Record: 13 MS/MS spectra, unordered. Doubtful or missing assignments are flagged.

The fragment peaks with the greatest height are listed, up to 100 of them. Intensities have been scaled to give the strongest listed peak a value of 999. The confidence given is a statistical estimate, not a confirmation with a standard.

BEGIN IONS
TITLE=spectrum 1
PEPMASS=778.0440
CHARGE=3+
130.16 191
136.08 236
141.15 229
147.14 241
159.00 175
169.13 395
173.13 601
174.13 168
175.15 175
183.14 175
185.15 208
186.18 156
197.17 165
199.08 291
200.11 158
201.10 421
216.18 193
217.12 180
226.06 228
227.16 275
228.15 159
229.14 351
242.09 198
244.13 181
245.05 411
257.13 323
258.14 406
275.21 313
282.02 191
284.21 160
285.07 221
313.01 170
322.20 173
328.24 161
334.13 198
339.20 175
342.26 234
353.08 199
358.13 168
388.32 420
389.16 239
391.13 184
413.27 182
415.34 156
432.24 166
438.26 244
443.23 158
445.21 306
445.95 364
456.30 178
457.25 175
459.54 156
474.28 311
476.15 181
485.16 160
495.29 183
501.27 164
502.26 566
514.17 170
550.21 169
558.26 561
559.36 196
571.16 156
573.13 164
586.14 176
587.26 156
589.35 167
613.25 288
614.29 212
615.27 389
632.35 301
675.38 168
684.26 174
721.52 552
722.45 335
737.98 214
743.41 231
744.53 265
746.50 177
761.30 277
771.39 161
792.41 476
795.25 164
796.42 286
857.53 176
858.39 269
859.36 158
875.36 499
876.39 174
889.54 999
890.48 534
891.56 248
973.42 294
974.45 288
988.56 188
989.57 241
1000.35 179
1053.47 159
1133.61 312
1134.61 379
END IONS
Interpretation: SLS(+79.97)QSFENLLDEPAYGLIQK (45%); or SLSQS(+79.97)FENLLDEPAYGLIQK (40%); or S(+79.97)LSQSFENLLDEPAYGLIQK (10%)
Peak labels (best match):
y1-17: 130.16
immonium Y: 136.08
y1: 147.14
a2: 173.13
b2-18: 183.14
b2: 201.10
y2-18: 257.13
y2: 275.21
y3: 388.32
y4: 501.27
y5: 558.26
y5 isotope: 559.36
b6-98: 632.35
y6: 721.52
y7: 792.41
y15^2+ or b8-98: 875.36
y8: 889.54
y8 isotope: 890.48
b8: 973.42
b9-98: 988.56
y10: 1133.61

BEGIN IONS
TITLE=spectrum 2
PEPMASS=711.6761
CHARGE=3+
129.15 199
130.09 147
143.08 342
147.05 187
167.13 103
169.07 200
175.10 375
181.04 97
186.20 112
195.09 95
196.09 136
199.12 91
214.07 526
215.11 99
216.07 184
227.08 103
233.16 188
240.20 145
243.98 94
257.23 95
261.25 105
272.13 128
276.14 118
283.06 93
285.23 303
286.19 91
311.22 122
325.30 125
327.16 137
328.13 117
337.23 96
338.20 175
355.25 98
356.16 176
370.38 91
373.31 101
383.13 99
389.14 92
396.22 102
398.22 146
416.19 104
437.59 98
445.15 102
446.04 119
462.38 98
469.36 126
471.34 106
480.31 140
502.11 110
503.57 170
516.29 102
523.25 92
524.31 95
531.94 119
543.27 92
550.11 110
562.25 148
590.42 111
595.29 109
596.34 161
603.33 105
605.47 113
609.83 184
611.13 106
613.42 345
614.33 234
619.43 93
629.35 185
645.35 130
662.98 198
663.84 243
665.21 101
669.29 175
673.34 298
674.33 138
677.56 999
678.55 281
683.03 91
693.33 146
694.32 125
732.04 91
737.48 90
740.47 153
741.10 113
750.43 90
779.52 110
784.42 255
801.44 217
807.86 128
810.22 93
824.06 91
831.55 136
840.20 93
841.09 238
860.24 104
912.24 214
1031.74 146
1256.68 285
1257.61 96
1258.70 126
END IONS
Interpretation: AAAAALSGS(+79.97)PPQTEKPTHYR (90%); or AAAAALS(+79.97)GSPPQTEKPTHYR (5%)
Modifications: phosphorylation on S9; Calculated monoisotopic mass: 2132.0052 Da; Precursor error: +0.6 ppm
Peak labels (best match):
b2: 143.08
y1: 175.10
b3-18: 196.09
b3: 214.07
b4: 285.23
y2: 338.20
b5: 356.16
b6: 469.36
b8-18: 595.29
b8: 613.42
y5: 673.34
y5 isotope: 674.33
y11^2+: 677.56
b16^2+: 779.52
y6: 801.44
y19^2+: 1031.74
y10: 1256.68
y10 isotope: 1257.61

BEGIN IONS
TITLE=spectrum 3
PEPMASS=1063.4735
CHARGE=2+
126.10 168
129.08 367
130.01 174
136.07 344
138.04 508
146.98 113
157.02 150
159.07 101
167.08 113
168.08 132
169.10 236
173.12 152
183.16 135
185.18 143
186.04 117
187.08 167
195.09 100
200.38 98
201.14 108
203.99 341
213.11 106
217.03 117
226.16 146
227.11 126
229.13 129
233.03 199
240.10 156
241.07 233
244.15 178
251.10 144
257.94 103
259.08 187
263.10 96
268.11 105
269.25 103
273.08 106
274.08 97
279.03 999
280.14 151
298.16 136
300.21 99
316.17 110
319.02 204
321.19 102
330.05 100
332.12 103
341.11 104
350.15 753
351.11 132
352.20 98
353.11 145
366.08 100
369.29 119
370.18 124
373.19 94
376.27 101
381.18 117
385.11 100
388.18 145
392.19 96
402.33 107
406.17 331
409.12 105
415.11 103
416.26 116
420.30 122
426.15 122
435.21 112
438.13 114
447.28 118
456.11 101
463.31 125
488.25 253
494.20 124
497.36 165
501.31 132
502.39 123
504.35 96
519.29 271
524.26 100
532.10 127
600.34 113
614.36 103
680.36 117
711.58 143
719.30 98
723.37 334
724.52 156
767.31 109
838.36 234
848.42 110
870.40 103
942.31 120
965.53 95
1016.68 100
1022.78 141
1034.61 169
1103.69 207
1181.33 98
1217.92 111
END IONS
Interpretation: YDAIFDSLS(+79.97)PVDGFLSGDK (95%); or YDAIFDS(+79.97)LSPVDGFLSGDK (5%)
Modifications: phosphorylation on S9; Calculated monoisotopic mass: 2124.9293 Da; Precursor error: +1.5 ppm
Peak labels (best match):
y1-18: 129.08
y1: 146.98
y2-18: 244.15
a2: 251.10
b2: 279.03
y3: 319.02
b3-18: 332.12
b3: 350.15
b3 isotope: 351.11
y4-18: 388.18
y4: 406.17
a4: 435.21
b4: 463.31
y5: 519.29
y7: 723.37
y7 isotope: 724.52
y8: 838.36
y10: 1034.61

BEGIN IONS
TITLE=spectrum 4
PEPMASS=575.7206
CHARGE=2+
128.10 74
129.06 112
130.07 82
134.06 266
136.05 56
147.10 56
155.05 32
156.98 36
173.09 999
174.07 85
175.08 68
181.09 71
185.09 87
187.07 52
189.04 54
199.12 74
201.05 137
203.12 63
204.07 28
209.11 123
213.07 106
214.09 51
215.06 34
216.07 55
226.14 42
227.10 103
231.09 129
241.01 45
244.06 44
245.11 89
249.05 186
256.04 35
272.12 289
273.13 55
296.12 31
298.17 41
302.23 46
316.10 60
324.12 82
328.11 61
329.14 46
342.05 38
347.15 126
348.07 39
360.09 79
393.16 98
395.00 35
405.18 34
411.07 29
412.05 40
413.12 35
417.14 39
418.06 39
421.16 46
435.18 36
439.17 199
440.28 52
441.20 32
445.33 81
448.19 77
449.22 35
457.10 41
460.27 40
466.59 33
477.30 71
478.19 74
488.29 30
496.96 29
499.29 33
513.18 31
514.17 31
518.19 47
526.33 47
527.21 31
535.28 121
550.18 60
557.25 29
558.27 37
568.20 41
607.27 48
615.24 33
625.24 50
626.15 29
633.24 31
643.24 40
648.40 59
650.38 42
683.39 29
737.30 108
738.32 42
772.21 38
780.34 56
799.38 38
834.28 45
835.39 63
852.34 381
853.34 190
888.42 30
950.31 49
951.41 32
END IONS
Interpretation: TVDSDSTMS(+79.97)K (98%)
Modifications: phosphorylation on S9; Calculated monoisotopic mass: 1149.4261 Da; Precursor error: +0.5 ppm
Peak labels:
y1-18: 129.06
y1: 147.10
a2: 173.09
b2: 201.05
y2-98: 216.07
y2-18: 296.12
b3-18: 298.17
b3: 316.10
y3-98: 347.15
y3: 445.33
y4-98: 448.19
b5: 518.19
y5-98: 535.28
y5-18: 615.24
y5: 633.24
y6-98: 650.38
y7-98: 737.30
y7-98 isotope: 738.32
y7: 835.39
y8-98: 852.34
y8-98 isotope: 853.34
y8: 950.31

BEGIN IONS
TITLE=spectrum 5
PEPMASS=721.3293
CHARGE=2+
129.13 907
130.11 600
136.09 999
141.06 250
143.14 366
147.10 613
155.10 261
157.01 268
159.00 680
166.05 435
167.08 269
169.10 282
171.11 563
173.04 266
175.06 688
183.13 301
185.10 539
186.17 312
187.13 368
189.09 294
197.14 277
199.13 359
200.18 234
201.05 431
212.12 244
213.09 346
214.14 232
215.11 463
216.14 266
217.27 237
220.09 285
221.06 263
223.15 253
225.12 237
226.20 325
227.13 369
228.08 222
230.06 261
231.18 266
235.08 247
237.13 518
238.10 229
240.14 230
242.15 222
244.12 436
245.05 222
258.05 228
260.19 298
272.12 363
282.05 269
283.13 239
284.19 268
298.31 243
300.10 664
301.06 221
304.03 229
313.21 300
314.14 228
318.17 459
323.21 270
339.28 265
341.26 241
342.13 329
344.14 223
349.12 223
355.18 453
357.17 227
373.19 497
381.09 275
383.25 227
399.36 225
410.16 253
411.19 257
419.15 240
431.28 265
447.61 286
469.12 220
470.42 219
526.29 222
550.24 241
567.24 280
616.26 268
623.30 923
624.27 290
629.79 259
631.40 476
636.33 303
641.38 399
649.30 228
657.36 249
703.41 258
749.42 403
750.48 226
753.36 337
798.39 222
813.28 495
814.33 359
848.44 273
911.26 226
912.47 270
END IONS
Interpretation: no reliable match

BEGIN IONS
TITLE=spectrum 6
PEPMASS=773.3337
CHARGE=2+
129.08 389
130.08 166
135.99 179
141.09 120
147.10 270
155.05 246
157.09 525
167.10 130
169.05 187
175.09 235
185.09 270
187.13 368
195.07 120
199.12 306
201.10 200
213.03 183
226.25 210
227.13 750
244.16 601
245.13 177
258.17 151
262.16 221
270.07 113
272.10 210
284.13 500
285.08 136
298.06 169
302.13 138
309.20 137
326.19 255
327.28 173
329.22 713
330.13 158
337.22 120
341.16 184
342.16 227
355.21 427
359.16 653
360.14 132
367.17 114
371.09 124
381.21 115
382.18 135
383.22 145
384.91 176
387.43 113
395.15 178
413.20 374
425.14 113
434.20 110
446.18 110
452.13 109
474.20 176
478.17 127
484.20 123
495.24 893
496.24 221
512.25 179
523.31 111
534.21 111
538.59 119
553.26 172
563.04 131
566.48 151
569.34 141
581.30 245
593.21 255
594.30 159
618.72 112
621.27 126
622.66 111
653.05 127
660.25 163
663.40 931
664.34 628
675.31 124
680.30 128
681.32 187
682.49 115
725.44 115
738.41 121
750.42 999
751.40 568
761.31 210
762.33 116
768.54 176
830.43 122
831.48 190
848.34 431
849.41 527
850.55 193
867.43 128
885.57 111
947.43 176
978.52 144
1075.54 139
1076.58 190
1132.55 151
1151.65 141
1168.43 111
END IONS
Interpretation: EGEGPEVSPAPS(+79.97)PGR (99%)
Modifications: phosphorylation on S12; Calculated monoisotopic mass: 1544.6508 Da; Precursor error: +1.3 ppm
Peak labels:
y1-18: 157.09
b2-18: 169.05
y1: 175.09
b2: 187.13
b3-18: 298.06
y3: 329.22
b4-18: 355.21
y7^2+: 381.21
b5-18: 452.13
y9^2+: 474.20
y4-18: 478.17
y5-98: 495.24
y4: 496.24
b6-18: 581.30
y5: 593.21
y7-98: 663.40
b7-18 or y13^2+: 680.30
y8-98: 750.42
y8-98 isotope: 751.40
y7: 761.31
y7 isotope: 762.33
y8: 848.34
y9-98: 849.41
y9-98 isotope: 850.55
y9: 947.43
y10-98: 978.52
y11-98: 1075.54
y10: 1076.58
y12-98: 1132.55

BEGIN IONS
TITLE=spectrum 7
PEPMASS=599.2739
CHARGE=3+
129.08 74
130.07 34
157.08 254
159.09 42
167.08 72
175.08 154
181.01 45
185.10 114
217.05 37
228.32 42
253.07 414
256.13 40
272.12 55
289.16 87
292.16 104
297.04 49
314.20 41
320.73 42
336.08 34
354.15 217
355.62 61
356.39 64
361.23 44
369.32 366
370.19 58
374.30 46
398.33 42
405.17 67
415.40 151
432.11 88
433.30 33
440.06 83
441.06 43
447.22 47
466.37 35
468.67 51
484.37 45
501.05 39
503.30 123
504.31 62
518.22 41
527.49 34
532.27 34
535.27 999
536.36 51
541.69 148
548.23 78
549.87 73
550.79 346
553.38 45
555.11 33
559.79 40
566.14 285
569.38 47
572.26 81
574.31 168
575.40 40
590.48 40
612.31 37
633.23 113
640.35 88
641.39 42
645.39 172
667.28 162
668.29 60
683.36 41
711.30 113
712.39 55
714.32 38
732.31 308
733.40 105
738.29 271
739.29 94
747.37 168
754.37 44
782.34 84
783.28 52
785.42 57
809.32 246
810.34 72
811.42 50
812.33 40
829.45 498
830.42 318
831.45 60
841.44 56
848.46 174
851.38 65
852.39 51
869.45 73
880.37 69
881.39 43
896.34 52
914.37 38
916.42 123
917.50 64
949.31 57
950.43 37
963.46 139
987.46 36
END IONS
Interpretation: RAS(+79.97)GSAGAAASPSAAAAGER (60%); or RASGS(+79.97)AGAAASPSAAAAGER (40%)
Peak labels (best match):
a1: 129.08
y1-18: 157.08
y1: 175.08
b8-98^2+: 320.73
b4-98: 354.15
y3: 361.23
y9^2+: 415.40
y5: 503.30
b13-98^2+: 527.49
y6: 574.31
y6 isotope: 575.40
b8-98: 640.35
b8-98 isotope: 641.39
y7: 645.39
b7: 667.28
b7 isotope: 668.29
b9-98: 711.30
b9-98 isotope: 712.39
y8-18: 714.32
y8: 732.31
y8 isotope: 733.40
b8: 738.29
b8 isotope: 739.29
b10-98: 782.34
b10-98 isotope: 783.28
b9: 809.32
b9 isotope: 810.34
y9: 829.45
y9 isotope: 830.42
b11-98: 869.45
b10: 880.37
b10 isotope: 881.39
y10: 916.42
y10 isotope: 917.50
y11: 987.46

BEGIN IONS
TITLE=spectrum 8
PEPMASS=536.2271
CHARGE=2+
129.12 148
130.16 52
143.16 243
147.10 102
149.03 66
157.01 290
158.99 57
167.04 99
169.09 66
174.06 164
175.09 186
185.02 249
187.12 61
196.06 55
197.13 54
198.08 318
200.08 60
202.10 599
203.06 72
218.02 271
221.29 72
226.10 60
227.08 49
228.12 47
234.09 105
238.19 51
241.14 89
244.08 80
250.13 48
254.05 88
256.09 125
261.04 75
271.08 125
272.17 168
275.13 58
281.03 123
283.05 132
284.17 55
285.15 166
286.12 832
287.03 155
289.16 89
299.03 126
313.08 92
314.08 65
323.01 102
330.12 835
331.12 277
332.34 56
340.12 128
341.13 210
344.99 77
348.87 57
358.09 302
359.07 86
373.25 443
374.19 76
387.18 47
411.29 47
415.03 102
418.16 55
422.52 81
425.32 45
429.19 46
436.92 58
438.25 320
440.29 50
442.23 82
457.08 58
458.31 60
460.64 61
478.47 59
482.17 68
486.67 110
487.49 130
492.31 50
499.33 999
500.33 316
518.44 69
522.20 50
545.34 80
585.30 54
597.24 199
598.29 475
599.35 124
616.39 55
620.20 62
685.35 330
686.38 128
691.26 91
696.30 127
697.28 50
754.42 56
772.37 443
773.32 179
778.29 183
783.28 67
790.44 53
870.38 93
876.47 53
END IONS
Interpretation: SNSSVGS(+79.97)PTR (99%)
Modifications: phosphorylation on S7; Calculated monoisotopic mass: 1070.4394 Da; Precursor error: +0.3 ppm
Peak labels:
a2: 174.06
y1: 175.09
b2-17: 185.02
b2: 202.10
a3: 261.04
b3-18: 271.08
b3-17: 272.17
b3: 289.16
b4-18: 358.09
y3: 373.25
y3 isotope: 374.19
y4-98: 442.23
precursor-98^2+: 487.49
y5-98: 499.33
y5-98 isotope: 500.33
y4-18: 522.20
y5: 597.24
y6-98: 598.29
y6-98 isotope: 599.35
y7-98: 685.35
y7-98 isotope: 686.38
y6: 696.30
y6 isotope: 697.28
y8-98: 772.37
y8-98 isotope: 773.32
b8-18: 778.29
y7: 783.28
y8: 870.38

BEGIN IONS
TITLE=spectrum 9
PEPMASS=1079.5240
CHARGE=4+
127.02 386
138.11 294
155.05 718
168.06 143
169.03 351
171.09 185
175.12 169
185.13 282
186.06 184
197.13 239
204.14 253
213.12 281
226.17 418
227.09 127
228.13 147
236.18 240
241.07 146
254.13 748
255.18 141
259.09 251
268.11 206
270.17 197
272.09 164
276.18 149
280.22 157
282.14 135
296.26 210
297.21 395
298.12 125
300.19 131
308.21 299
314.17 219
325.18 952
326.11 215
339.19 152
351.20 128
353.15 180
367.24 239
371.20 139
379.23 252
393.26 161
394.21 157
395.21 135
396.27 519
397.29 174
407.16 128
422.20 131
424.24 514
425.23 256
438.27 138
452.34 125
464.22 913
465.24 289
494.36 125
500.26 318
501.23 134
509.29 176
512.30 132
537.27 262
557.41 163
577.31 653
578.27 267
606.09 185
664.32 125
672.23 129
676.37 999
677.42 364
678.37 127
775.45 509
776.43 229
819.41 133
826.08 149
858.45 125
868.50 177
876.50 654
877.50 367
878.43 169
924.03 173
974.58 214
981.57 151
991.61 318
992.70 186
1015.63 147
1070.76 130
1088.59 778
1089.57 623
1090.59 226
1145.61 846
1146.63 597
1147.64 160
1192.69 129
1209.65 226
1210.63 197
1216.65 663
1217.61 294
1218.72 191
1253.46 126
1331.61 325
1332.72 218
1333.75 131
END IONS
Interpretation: GPVAVISGEEDSAS(+79.97)PLHHINHGITTPSSLDAGPDTVVIGMTR (35%); or GPVAVISGEEDSASPLHHINHGITT(+79.97)PSSLDAGPDTVVIGMTR (25%); or GPVAVISGEEDS(+79.97)ASPLHHINHGITTPSSLDAGPDTVVIGMTR (10%); or GPVAVISGEEDSASPLHHINHGITTPS(+79.97)SLDAGPDTVVIGMTR (5%)
Peak labels (best match):
a2: 127.02
b2: 155.05
y1: 175.12
a3: 226.17
b3-18: 236.18
b3: 254.13
y2: 276.18
b4: 325.18
y3: 407.16
b5: 424.24
y4: 464.22
y4 isotope: 465.24
a6: 509.29
b6: 537.27
y5: 577.31
y5 isotope: 578.27
y6: 676.37
y6 isotope: 677.42
y7: 775.45
y7 isotope: 776.43
y8-18 or y17^2+: 858.45
y8: 876.50
y8 isotope: 877.50
y9: 991.61
y9 isotope: 992.70
y10: 1088.59
y10 isotope: 1089.57
y11: 1145.61
y11 isotope: 1146.63
y12: 1216.65
y12 isotope: 1217.61
y13: 1331.61
y13 isotope: 1332.72

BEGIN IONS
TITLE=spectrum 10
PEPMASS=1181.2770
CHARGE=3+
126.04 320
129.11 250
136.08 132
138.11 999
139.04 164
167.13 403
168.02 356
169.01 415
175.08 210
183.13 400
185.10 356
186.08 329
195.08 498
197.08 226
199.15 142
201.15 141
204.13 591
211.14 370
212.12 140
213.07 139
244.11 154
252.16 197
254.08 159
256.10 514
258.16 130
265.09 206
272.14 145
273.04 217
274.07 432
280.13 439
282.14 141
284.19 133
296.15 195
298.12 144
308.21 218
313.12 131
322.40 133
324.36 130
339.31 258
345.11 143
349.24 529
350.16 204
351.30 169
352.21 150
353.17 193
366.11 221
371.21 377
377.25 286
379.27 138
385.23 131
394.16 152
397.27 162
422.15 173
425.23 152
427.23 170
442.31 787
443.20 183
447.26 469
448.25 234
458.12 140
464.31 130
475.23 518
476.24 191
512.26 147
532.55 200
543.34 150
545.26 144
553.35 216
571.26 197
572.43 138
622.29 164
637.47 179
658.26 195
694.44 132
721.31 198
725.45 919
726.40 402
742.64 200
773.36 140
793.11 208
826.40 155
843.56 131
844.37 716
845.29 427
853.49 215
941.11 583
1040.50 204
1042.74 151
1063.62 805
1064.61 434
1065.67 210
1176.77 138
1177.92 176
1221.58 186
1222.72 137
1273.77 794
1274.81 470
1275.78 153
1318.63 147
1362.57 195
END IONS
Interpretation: unidentified

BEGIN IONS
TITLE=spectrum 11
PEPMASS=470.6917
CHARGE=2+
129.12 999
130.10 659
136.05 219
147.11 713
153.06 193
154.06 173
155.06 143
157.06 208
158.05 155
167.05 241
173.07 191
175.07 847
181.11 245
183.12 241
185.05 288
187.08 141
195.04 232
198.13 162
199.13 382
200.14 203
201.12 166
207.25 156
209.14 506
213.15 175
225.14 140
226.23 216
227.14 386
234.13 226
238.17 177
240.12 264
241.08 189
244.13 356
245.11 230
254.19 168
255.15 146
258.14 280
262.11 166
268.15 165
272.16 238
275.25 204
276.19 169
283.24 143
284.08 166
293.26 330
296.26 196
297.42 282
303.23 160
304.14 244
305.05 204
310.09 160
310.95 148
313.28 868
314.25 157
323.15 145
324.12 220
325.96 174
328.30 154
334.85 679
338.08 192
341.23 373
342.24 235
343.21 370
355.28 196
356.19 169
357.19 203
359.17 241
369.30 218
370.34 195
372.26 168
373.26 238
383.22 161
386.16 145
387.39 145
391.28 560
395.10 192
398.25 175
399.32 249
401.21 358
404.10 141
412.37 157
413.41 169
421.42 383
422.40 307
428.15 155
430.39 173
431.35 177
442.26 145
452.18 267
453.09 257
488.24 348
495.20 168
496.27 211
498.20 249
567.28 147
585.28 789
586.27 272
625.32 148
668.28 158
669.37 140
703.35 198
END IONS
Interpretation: S(+79.97)STPSPER (50%); or SS(+79.97)TPSPER (25%); or SST(+79.97)PSPER (20%)
Peak labels (best match):
b2-98 or y1-18: 157.06
y1: 175.07
a2: 227.14
b3-98: 258.14
y5^2+: 293.26
y2: 304.14
b3-18: 338.08
y3: 401.21
precursor-98^2+: 421.42
b5-98: 442.26
y4: 488.24
y5: 585.28
y5 isotope: 586.27
b7-98 or y6-18: 668.28

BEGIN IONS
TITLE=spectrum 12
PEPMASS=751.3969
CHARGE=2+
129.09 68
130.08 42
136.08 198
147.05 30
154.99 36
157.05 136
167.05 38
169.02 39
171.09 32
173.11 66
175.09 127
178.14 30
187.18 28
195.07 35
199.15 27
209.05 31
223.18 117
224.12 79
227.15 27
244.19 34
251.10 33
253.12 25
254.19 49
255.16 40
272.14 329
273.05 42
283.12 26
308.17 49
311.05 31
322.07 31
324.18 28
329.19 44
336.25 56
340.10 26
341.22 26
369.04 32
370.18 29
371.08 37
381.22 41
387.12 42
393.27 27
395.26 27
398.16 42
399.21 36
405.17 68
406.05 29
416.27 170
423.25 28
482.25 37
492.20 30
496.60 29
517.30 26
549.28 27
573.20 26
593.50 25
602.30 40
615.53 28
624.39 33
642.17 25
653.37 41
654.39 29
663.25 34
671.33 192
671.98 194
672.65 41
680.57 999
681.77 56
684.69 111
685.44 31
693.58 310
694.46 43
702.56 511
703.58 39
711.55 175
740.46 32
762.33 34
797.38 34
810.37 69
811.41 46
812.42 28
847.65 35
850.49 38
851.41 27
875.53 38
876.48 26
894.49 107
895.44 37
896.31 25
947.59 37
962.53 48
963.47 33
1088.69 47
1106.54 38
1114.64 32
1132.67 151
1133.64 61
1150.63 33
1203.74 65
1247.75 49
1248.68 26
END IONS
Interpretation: RPPVVVNLSTS(+79.97)PR (95%)
Modifications: phosphorylation on S11; Calculated monoisotopic mass: 1500.7814 Da; Precursor error: -1.4 ppm
Peak labels:
a1: 129.09
y1-18: 157.05
y1: 175.09
y2: 272.14
b5: 549.28
precursor-98^2+: 702.56
b7: 762.33
b8: 875.53
b8 isotope: 876.48
b9: 962.53
b9 isotope: 963.47
b11-98: 1132.67
y11-98: 1150.63
y12-98: 1247.75

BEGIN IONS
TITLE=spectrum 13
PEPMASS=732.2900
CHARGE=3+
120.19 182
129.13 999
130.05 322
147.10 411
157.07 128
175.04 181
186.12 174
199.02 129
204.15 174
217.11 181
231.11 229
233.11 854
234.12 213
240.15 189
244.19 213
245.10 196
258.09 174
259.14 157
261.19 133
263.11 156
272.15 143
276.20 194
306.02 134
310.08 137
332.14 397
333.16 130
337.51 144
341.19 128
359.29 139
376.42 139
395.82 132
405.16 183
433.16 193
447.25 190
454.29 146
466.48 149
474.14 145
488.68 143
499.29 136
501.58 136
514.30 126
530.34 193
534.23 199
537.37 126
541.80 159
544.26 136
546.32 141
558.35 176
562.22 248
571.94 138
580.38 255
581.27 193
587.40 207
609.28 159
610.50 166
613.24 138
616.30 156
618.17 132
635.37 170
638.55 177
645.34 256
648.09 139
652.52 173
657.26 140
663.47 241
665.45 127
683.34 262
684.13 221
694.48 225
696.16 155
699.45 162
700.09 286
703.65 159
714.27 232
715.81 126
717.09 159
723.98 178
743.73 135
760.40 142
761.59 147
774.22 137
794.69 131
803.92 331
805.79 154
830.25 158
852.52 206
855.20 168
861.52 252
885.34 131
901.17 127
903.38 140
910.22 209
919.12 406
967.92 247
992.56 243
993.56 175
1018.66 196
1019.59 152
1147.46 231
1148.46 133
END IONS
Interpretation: LFDDSDEKEDEEDT(+79.97)DGKK (99%)
Modifications: phosphorylation on T14; Calculated monoisotopic mass: 2193.8475 Da; Precursor error: +0.3 ppm
Peak labels:
immonium F: 120.19
y1-18: 129.13
y1: 147.10
a2: 233.11
b2: 261.19
y3: 332.14
y4: 447.25
y5-98: 530.34
y6-98: 645.34
y14-98^2+: 803.92
y8-98: 903.38
y16-98^2+: 919.12
y16^2+: 967.92

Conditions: Sample origin: Mus musculus. MS used: Orbitrap Fusion Lumos. Low-resolution MS/MS; allow 0.5 m/z on fragment masses.